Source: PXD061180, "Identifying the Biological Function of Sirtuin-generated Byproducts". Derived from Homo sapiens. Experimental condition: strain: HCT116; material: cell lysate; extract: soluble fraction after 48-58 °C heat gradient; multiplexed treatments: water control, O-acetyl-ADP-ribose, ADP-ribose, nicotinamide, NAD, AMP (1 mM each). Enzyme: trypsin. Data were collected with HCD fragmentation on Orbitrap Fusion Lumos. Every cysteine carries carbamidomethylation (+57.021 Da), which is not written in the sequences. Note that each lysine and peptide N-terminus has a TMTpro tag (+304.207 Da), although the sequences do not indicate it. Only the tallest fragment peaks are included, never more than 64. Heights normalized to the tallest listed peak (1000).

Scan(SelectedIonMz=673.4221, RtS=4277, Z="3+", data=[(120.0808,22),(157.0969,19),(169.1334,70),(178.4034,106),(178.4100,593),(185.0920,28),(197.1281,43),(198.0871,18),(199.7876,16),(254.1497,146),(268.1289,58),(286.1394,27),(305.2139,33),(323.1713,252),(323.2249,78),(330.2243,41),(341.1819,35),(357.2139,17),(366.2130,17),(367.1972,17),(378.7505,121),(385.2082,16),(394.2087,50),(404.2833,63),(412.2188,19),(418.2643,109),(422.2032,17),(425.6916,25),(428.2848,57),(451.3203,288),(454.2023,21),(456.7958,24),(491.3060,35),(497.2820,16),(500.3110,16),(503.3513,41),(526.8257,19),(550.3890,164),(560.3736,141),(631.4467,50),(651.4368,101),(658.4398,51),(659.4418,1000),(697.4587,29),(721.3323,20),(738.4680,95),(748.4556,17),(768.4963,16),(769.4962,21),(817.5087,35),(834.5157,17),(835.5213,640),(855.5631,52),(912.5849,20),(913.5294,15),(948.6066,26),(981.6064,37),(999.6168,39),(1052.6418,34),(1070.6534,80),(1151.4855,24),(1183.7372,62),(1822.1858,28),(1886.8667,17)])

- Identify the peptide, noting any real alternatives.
  VVGVPVGSALPSTVK
How sure: almost certain
Next best: -

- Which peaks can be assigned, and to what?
  157.0969 [VG internal], 169.1334 [VP-CO internal], 185.0920 [PS internal], 197.1281 [VP internal], 254.1497 [GVP internal], 268.1289 [PST-H2O internal], 286.1394 [PST internal], 305.2139 [tag ion], 341.1819 [PVGS internal], 385.2082 [PSTV internal], 404.2833 [b1], 412.2188 [PVGSA internal], 418.2643 [y5 2+], 451.3203 [y1], 503.3513 [b2], 550.3890 [y2], 560.3736 [b3], 631.4467 [a4], 651.4368 [y3], 659.4418 [b4], 738.4680 [y4], 817.5087 [y5-H2O], 835.5213 [y5], 855.5631 [b6], 912.5849 [b7], 948.6066 [y6], 981.6064 [b8-H2O], 999.6168 [b8], 1052.6418 [b9-H2O], 1070.6534 [b9], 1183.7372 [b10]

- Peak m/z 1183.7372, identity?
  The peak at m/z 1183.7372 is the ion b10, which here means the first 10 residues (VVGVPVGSAL), charge 1+.